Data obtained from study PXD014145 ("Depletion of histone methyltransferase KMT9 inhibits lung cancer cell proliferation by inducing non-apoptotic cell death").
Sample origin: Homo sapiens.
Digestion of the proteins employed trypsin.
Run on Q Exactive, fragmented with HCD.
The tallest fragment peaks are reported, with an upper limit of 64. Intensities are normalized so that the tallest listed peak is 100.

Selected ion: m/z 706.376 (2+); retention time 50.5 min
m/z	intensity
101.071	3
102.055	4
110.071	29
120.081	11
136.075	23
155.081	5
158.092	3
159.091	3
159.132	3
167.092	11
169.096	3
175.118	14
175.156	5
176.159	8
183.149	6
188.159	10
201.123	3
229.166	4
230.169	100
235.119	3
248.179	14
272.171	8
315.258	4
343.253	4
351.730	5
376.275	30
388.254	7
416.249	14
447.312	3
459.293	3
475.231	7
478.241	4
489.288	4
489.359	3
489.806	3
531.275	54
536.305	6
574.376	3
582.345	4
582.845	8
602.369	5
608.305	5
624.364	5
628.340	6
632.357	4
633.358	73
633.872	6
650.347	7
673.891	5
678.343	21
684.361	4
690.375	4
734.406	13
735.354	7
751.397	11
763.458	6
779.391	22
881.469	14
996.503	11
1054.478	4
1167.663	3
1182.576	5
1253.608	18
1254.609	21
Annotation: Imm-F = 120.081, Imm-W = 159.091, tag ion = 230.169, y1 = 376.275, a1 = 388.254, b1 = 416.249, b2 = 531.275, y2 = 536.305, y3 = 633.358, a3 = 650.347, b3 = 678.343, y4 = 734.406, a4 = 751.397, b4 = 779.391, y5 = 881.469, y6 = 996.503
Proposed sequence: (tmt)-WDFTPC(cam)K(tmt)
Confidence in the match: high
Modified residues: a TMT 6/10/11-plex tag on the N-terminus, carbamidomethylation on C6 and a TMT 6/10/11-plex tag on K7
Molecular formula: C60[13C]8H100N12[15N]2O16S
Bond coverage: 6 of 6
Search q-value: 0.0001
Protein's organism: Homo sapiens
Observed mass: 1410.737 Da
Residues whose order the peaks leave open: none